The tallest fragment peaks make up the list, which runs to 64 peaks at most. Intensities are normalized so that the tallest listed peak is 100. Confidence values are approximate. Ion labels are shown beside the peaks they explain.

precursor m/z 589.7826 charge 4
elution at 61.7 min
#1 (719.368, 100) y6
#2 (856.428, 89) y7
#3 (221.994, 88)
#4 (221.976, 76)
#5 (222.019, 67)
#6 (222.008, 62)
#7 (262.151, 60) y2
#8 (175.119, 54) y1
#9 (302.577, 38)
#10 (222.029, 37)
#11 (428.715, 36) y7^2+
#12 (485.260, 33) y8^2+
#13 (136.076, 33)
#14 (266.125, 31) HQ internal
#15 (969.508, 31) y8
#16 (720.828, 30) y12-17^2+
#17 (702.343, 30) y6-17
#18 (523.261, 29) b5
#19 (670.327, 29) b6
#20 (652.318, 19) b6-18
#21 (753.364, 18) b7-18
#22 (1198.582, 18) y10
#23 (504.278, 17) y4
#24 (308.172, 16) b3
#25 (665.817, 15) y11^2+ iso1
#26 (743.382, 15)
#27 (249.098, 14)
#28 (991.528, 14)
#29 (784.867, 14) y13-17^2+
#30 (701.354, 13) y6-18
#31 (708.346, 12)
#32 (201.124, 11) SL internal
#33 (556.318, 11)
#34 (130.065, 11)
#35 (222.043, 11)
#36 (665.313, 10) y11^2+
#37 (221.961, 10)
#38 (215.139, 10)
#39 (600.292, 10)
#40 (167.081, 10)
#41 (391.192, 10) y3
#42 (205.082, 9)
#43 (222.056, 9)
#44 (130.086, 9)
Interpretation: VAHQSFTQQMNDLHQSLESR
Match confidence: 99%
Other possibilities: none close
Mass error: -0.5 ppm
Intensity explained: 56%
From protein: Uncharacterized protein (KK1_045476, A0A151QTK8)
Position in protein: 33-52
Organism: Cajanus cajan
Precursor neutral mass: 2355.101 Da
Stretches of unproven order: V1-H3, Q4-S5, T7-Q9, N11-D12, Q15-S16

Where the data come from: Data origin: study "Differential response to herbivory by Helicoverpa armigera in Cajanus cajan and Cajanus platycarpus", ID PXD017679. The sample was obtained from Cajanus cajan. Sample conditions: material: leaf. Protein cleavage by trypsin. Instrument = Q Exactive HF.